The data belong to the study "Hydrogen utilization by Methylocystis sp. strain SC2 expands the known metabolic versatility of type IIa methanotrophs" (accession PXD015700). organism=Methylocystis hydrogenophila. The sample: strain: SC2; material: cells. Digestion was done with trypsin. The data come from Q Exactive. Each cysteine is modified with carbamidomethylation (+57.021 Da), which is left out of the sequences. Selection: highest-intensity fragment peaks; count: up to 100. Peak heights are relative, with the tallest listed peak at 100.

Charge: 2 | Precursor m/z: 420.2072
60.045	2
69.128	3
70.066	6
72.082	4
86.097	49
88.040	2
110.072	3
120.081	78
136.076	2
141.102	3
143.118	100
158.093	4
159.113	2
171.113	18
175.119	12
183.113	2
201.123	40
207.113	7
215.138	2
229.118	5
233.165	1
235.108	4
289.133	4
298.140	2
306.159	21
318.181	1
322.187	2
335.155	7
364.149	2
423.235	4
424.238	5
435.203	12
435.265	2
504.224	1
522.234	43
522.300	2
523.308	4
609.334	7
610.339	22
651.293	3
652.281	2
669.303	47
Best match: GLFSEMR
Reliability: 99%
Modified residues: none
Formula: C36H58N10O11S
Intensity explained: 77%
Cleavages seen: 5 of 6
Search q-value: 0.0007
Neutral mass: 838.400 Da
Fragment annotation: 60.045 is immonium S, 86.097 is immonium L/I, 120.081 is immonium F, 143.118 is a(2), 158.093 is y(1)-NH3, 171.113 is b(2), 175.119 is y(1), 207.113 is int(FS-CO), 235.108 is int(FS), 289.133 is y(2)-NH3, 306.159 is y(2), 318.181 is b(3), 335.155 is y(5) 2+, 364.149 is int(FSE), 435.203 is y(3), 504.224 is y(4)-H2O, 522.234 is y(4), 651.293 is y(5)-H2O, 652.281 is y(5)-NH3, 669.303 is y(5)